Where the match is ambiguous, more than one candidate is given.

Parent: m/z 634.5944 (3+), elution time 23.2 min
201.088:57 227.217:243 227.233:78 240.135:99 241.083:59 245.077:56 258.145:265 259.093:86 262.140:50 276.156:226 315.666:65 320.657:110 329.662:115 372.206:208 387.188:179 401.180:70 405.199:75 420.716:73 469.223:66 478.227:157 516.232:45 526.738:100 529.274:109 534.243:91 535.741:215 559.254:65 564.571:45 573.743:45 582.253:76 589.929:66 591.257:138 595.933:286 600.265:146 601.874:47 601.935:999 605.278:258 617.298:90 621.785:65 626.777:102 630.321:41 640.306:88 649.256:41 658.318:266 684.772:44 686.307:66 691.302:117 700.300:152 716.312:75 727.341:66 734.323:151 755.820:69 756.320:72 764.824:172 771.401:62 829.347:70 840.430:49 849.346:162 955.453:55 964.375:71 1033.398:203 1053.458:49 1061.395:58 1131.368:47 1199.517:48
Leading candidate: ERDKEIS(ph)DDEAEEEK
Confidence: high, 99%
Modified residues: phosphorylation on S7
Theoretical neutral mass: 1900.7575 Da
Precursor mass error: +2.0 ppm
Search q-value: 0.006
Neutral mass: 1900.761 Da
Marked peaks: y2 +EK 276.156, y3 +E 405.199, y4 +E 534.243, y5 +A 605.278, y6 +E 734.323, y7 +D 849.346, y8 +D 964.375, y9 +S(ph) 1131.368, b3 +ERD 401.180, b4 +K 529.274, b5 +E 658.318, b5^2 329.662, b6 +I 771.401, b10^2 649.256, b11^2 +A 684.772, y2-H2O 258.145, y3-H2O 387.188, y4-H2O 516.232, y6-H2O 716.312, y9-H3PO4 1033.398, y10-H3PO4^2 573.743, b5-H2O 640.306, b5-H2O^2 320.657, b7-H3PO4 840.430, b7-H3PO4^2 420.716, b8-H3PO4 955.453, b8-H3PO4^2 478.227, b9-H3PO4^2 535.741, b10-H3PO4 1199.517, b10-H3PO4^2 600.265, b12-H3PO4^2 700.300, b13-H3PO4^2 764.824, b14-H3PO4^2 829.347, a5 630.321, parent-H3PO4^3 601.935, internal EA 201.088, internal EE-H2O 241.083, internal DE 245.077, internal EE 259.093

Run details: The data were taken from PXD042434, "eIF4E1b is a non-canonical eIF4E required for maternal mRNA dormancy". Species sampled: Danio rerio. The enzyme used for digestion was trypsin. These are HCD spectra.